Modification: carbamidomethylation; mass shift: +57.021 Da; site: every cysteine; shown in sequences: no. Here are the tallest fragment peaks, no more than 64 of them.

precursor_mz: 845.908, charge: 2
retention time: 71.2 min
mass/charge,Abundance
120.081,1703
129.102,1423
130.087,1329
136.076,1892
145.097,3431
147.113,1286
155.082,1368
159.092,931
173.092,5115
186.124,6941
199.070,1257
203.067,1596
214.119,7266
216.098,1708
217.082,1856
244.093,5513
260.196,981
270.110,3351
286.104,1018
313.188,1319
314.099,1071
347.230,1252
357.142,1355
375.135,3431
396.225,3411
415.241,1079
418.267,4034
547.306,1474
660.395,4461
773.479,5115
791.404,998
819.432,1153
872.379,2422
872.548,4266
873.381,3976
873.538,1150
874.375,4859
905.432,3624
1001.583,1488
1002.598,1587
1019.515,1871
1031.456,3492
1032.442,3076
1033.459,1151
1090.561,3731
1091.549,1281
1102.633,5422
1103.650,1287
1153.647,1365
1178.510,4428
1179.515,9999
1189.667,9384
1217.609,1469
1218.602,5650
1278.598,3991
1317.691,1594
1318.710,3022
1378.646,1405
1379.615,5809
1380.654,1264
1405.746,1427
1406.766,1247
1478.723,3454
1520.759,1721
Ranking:
1. NEMVQAINETISGER	90%
Modifications: none
Molecular formula: C68H115N21O27S
Theoretical neutral mass: 1689.7992 Da
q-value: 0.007
Protein: EF-hand domain-containing protein (LOC101244910, A0A3Q7J5D7)
Neutral mass: 1689.801 Da
Order not fixed by the main ion series: N1-E2, Q5-I7, E9-R15
Fragment assignments:
* 216.098 = a2
* 244.093 = b2
* 375.135 = b3
* 791.404 = y7
* 905.432 = y8
* 1217.609 = y11

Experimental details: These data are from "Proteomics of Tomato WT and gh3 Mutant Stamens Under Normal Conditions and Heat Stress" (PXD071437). Origin (species): Solanum lycopersicum. Sample details: strain: Micro-Tom; material: stamens from 10 mm floral buds. Enzyme used for proteolysis: trypsin. Acquisition was done on Q Exactive.